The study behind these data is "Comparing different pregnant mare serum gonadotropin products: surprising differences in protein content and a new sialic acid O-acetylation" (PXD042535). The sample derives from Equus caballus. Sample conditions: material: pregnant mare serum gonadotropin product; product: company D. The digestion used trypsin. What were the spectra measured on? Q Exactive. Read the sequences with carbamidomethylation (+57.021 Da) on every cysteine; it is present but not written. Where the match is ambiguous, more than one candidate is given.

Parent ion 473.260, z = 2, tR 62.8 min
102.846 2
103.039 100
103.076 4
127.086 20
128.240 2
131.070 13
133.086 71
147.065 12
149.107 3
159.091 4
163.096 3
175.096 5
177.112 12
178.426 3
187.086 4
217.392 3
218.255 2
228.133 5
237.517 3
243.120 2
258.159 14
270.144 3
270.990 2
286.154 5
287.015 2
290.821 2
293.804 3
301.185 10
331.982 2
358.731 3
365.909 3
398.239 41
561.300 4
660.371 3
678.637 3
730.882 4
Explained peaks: y3 (301.185); y4 (398.239); y5 (561.300); y6 (660.371); b2 (286.154); a2 (258.159); Imm-W (159.091)
Peptide call: VWVYPPGK
P(correct): 0.90
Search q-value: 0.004; Source protein: Hemopexin (HPX, F6X1I8); Residues: 118-125; Measured neutral mass: 944.505 Da